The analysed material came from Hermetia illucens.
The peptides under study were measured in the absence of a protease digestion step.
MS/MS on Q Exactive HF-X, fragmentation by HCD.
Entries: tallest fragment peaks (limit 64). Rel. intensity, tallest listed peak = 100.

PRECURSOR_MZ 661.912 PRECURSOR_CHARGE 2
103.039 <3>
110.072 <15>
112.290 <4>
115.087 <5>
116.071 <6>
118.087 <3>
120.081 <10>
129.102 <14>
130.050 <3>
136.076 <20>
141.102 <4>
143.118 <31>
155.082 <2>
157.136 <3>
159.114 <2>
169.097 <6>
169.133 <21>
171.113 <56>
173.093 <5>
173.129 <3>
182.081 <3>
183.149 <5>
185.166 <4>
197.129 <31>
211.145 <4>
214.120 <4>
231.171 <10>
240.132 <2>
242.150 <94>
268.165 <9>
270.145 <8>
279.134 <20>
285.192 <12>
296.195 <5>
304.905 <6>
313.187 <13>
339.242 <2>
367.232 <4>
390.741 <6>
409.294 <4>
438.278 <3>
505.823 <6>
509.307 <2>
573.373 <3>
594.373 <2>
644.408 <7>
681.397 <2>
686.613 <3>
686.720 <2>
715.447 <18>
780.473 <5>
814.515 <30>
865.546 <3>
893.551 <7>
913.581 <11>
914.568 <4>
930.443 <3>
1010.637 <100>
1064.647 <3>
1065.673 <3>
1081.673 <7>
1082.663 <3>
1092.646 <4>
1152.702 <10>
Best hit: AVAAPVVAARSVLV
Reliability: 99%
Runners-up: none found
Modified residues: none
Formula: C60H107N17O16
Theoretical neutral mass: 1321.8082 Da
Intensity explained: 72%
Bond coverage: 10 of 13
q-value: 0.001
From protein: Larval cuticle protein A2B (HERILL_LOCUS6310, A0A7R8YT67)
Residues: 212-225
Stretches of unproven order: A1-V2, R10-V12
Annotated peaks: 118.09 (y1); 231.17 (y2); 573.37 (y5); 644.41 (y6); 715.45 (y7); 814.52 (y8); 913.58 (y9); 1010.64 (y10); 505.82 (y10(2+)); 1081.67 (y11); 1152.70 (y12); 171.11 (b2); 242.15 (b3); 313.19 (b4); 509.31 (b6); 1092.65 (b12); 1064.65 (y11-NH3); 594.37 (b13-H2O(2+)); 143.12 (a2); 285.19 (a4); 141.10 (internal-AP-CO); 169.10 (internal-AP); 169.13 (internal-PV-CO); 197.13 (internal-PV); 240.13 (internal-AAP); 268.17 (internal-APV); 296.20 (internal-PVV); 367.23 (internal-APVV)